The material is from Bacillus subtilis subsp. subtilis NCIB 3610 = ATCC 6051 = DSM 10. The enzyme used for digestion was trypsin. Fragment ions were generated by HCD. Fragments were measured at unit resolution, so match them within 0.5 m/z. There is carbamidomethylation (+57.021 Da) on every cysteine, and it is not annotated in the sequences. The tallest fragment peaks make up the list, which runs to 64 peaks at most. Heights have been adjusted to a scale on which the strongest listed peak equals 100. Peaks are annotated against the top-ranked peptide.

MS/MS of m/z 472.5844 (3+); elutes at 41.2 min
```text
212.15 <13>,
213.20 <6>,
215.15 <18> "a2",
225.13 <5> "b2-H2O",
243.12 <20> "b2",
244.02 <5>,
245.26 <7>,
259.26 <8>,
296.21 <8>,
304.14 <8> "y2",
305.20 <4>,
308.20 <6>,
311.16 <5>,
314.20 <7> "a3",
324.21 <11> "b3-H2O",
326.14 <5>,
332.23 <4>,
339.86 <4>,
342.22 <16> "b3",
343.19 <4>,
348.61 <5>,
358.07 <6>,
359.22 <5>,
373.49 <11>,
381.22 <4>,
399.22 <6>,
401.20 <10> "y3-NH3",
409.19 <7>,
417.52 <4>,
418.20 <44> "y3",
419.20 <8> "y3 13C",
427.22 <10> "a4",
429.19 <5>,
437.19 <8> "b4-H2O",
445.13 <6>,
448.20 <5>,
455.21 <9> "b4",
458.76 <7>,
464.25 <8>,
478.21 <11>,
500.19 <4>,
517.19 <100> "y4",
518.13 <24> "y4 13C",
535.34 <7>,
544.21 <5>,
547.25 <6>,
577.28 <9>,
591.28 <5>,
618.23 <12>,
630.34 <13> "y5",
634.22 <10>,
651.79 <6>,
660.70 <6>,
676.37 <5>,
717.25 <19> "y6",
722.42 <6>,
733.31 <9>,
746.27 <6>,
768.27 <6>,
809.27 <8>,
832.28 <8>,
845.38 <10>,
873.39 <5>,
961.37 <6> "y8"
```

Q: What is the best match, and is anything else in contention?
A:
1. ELVIEDSIVNER - 99%